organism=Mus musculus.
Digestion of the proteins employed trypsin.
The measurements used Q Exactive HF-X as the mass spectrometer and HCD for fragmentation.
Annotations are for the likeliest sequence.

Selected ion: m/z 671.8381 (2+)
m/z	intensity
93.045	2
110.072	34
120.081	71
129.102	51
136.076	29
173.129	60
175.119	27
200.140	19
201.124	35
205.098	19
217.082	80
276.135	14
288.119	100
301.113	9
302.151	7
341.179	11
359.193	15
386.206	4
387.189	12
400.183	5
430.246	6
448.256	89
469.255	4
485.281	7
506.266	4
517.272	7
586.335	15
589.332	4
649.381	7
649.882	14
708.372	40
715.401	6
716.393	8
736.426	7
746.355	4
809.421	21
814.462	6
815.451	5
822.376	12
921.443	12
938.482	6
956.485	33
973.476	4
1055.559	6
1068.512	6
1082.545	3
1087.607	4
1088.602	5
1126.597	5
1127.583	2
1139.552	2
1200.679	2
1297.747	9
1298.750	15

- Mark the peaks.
  448.256 → y4
708.372 → y6 +PY
809.421 → y7 +T
956.485 → y8 +F
1055.559 → y9 +V
1126.597 → y10 +A
217.082 → b2 +TD
288.119 → b3 +A
387.189 → b4 +V
129.102 → y1-H2O
430.246 → y4-H2O
938.482 → y8-H2O
359.193 → a4
205.098 → int. GF
302.151 → int. PGF
120.081 → F immonium
136.076 → Y immonium

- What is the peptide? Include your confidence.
  TDAVFTPYPGFK (prob. 99%)